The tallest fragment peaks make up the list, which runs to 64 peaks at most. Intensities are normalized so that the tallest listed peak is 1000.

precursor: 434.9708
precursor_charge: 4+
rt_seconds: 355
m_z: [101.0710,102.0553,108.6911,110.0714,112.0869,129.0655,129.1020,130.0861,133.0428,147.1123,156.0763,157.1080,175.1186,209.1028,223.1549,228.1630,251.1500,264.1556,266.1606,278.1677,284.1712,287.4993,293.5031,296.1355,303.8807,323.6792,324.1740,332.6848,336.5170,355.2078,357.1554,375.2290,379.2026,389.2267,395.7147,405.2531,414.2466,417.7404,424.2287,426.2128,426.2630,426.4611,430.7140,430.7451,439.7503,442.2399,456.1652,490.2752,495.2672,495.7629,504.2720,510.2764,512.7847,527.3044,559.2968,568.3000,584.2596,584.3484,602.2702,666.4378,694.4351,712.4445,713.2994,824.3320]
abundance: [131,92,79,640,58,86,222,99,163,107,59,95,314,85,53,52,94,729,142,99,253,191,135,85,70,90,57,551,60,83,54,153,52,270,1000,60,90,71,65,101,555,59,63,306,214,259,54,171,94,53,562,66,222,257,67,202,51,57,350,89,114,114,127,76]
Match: RRVDHLTEQC[Carbamidomethyl]SAHK
Probability correct: 0.99
Could also be: none found
Molecular formula: C70H117N27O23S; Mass error: +0.3 ppm; Share of listed intensity explained: 65%; Neutral mass: 1735.854 Da; Stretches of unproven order: V3-D4
Annotation: b4^2 (264.1556) | imm H (110.0714) | b8^2 (504.2720) | b5^2 (332.6848) | y5 (602.2702) | b7-18^2 (430.7451) | b6^2 (389.2267) | y4 (442.2399) | b4 (527.3044) | y2 (284.1712) | y1-18 (129.1020) | b7^2 (439.7503) | b9^2 (568.3000) | imm C(cam) (133.0428) | y2-18 (266.1606) | b7^3 (293.5031) | imm Q (101.0710) | y6-17 (713.2994) | y1 (147.1123) | y1-17 (130.0861) | b2^2 (157.1080) | internal HL (251.1500) | b8-18^2 (495.2672) | imm E (102.0553) | b5-18^2 (323.6792) | internal AH (209.1028) | internal SAH (296.1355) | y3 (355.2078) | b9-18^2 (559.2968) | b4-17 (510.2764) | y4-18 (424.2287) | prec-17^4 (430.7140) | b8^3 (336.5170) | imm R-17 (112.0869) | b5-17^2 (324.1740) | y6-17^2 (357.1554) | internal C[Carbamidomethyl]SAH (456.1652) | b8-17^2 (495.7629) | internal HL-28 (223.1549) | b9^3 (379.2026) | y5-18 (584.2596)

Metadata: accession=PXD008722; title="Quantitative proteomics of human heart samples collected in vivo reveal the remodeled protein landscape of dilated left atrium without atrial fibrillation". Origin (species): Homo sapiens. Conditions of this sample: material: right atrium biopsy; clinical group: mitral valve regurgitation; fraction: 8. Digest: trypsin. Instrument: Q Exactive (fragmentation by HCD).